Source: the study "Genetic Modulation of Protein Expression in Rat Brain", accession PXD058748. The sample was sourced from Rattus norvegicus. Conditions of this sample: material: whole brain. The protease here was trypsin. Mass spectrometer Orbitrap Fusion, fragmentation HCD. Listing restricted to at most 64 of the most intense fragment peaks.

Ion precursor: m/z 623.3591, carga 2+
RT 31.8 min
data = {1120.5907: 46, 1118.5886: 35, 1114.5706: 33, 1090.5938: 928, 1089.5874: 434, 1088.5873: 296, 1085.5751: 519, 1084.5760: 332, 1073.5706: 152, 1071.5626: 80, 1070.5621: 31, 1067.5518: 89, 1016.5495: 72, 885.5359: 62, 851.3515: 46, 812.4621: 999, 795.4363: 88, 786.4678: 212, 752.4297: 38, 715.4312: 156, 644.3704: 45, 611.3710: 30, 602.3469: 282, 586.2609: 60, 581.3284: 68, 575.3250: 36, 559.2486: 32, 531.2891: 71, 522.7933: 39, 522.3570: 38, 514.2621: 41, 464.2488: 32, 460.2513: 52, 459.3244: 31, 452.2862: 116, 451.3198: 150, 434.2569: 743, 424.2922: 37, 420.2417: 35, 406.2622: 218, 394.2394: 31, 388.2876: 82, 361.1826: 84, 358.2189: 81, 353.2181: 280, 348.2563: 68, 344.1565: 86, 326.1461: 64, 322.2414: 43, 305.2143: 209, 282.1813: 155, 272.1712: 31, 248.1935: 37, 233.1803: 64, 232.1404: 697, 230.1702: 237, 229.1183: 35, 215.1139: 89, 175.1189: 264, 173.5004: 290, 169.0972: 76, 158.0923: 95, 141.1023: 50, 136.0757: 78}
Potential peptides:
  (+304.21)-EPALAVEGR - confident
Formula: C48[13C]7H93N13[15N]2O17; Calculated monoisotopic mass: 1244.7049 Da; Precursor error: -1.0 ppm; Matched intensity: 53%; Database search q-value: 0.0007; From protein: Peptidylprolyl isomerase domain and WD repeat-containing protein 1 (Ppwd1, A6I5F6); Precursor neutral mass: 1244.704 Da
Marked peaks:
141.1023	int(PA-CO)
158.0923	y1-NH3
169.0972	int(PA)
175.1189	y1
215.1139	y2-NH3
229.1183	int(VE)
232.1404	y2
282.1813	int(PAL)
305.2143	cleaved tag
344.1565	y3-NH3
353.2181	int(PALA)
361.1826	y3
406.2622	a1
434.2569	b1
452.2862	int(PALAV)
460.2513	y4
514.2621	y5-NH3
531.2891	y5
581.3284	int(PALAVE)
602.3469	b3
644.3704	y6
715.4312	b4
786.4678	b5
795.4363	y8-NH3
812.4621	y8
885.5359	b6